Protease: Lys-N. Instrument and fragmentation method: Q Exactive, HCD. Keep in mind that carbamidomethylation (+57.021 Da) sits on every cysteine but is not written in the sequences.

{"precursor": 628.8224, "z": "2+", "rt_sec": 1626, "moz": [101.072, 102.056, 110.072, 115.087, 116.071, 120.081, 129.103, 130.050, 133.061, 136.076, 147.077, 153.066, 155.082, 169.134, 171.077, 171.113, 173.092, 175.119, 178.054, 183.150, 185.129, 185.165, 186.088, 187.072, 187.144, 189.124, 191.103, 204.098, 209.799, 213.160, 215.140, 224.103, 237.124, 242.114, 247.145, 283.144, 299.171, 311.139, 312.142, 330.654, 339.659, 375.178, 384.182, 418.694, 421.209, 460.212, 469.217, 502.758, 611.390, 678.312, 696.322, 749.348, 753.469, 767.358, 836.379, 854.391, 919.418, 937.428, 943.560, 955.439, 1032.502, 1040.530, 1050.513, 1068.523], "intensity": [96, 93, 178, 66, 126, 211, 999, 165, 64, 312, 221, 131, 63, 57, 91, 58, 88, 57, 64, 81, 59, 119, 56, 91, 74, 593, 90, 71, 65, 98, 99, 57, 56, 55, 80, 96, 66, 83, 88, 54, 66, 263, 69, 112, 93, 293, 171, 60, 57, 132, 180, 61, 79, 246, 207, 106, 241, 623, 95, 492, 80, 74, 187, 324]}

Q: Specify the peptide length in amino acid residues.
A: 12 residues in total.

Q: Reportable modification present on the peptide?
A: No, nothing to report.

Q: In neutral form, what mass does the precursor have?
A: Computed: 1255.630 Da. Method: (m/z − 1.00728) × 2.

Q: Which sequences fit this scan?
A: KYESSTASTLVA, very high

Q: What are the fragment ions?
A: Imm-E 102.056; Imm-Y 136.076; int. TA-H2O 155.082; y2-H2O 171.113; int. TA 173.092; int. LV-CO 185.165; int. TL-CO 187.144; y2 189.124; int. LV 213.160; int. TL 215.140; b6-H2O++ 339.659; b7-H2O++ 375.178; b7++ 384.182; b8-H2O++ 418.694; b3 421.209; b9-H2O++ 469.217; b6-H2O 678.312; b6 696.322; b7-H2O 749.348; b7 767.358; b8-H2O 836.379; b8 854.391; b9-H2O 937.428; b9 955.439; a10 1040.530; b10-H2O 1050.513; b10 1068.523

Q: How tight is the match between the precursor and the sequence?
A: +0.5 ppm, based on a calculated m/z of 628.8221.

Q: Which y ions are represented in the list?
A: y2.

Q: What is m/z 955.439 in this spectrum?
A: The peak at m/z 955.439 is b9: the first 9 residues (KYESSTAST), charge 1+.